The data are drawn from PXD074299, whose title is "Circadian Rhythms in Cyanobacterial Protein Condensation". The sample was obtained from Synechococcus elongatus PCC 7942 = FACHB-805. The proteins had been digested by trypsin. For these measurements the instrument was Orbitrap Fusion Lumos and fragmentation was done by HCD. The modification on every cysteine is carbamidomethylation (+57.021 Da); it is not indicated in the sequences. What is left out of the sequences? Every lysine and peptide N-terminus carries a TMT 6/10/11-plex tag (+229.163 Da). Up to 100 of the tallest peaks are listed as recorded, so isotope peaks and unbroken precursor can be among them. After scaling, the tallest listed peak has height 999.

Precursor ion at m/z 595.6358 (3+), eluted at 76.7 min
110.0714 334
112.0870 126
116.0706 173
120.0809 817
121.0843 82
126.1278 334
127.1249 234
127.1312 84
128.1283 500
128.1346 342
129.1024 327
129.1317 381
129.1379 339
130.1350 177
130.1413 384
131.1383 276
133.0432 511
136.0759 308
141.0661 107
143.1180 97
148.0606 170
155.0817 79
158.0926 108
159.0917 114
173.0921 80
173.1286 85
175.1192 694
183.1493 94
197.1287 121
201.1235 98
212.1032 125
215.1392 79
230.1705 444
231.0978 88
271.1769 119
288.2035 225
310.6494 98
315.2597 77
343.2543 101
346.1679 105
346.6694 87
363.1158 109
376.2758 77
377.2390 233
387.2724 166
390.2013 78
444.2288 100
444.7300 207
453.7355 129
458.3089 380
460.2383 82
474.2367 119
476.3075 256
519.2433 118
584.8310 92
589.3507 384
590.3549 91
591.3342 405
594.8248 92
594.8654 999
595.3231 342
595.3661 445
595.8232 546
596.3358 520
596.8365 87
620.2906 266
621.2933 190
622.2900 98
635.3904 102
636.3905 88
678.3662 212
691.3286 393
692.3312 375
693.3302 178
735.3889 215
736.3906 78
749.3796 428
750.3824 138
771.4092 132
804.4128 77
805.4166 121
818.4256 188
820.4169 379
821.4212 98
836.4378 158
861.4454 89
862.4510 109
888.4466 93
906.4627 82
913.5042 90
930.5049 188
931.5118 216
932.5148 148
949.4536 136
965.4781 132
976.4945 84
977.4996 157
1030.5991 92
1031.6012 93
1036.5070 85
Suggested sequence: FVN[Deamidated]SGTEACMAVLR
Match probability: 99%
Also possible: none found
Mass error: +3.1 ppm | Backbone bonds with an ion: 13 of 13
Matched peaks: imm R-NH3 (112.09), imm F (120.08), imm F iso1 (121.08), reporter ion (126.13), reporter ion (127.12), reporter ion (127.13), reporter ion (128.13), reporter ion (128.13), reporter ion (129.13), reporter ion (129.14), reporter ion (130.14), reporter ion (130.14), reporter ion (131.14), imm C(cam) (133.04), y1-NH3 (158.09), y1 (175.12), whole tag (230.17), y2-NH3 (271.18), y2 (288.20), internal ACM (363.12), b1 (377.24), y3 (387.27), y4 (458.31), b2 (476.31), y5 (589.35), y5 iso1 (590.35), b3 (591.33), b4 (678.37), b5 (735.39), b5 iso1 (736.39), y6 (749.38), y6 iso1 (750.38), b6-H2O (818.43), y7 (820.42), y7 iso1 (821.42), b6 (836.44), y8 (949.45), b7 (965.48), b8 (1036.51)